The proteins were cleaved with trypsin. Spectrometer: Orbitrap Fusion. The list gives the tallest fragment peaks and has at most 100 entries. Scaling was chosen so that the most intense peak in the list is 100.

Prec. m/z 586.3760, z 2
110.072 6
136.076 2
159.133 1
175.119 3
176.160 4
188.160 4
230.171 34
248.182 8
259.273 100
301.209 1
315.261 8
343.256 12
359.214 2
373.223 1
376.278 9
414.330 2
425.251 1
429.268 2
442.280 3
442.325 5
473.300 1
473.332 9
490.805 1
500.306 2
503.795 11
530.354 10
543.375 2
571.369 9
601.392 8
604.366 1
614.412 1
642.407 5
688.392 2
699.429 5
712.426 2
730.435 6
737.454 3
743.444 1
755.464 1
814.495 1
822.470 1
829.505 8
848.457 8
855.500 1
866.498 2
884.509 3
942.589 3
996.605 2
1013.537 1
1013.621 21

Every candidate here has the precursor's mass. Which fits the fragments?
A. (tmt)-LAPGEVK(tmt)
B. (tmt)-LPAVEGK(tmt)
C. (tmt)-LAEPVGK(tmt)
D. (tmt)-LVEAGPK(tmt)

It's D: (tmt)-LVEAGPK(tmt).

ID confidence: confident, 99%
Marked peaks: cleaved tag at 230.171 | a1 at 315.261 | b1 at 343.256 | y1 at 376.278 | a2 at 414.330 | b2 at 442.325 | y2 at 473.332 | y3 at 530.354 | a3 at 543.375 | b3 at 571.369 | y4 at 601.392 | a4 at 614.412 | b4 at 642.407 | b5 at 699.429 | y5-H2O at 712.426 | y5 at 730.435 | y6 at 829.505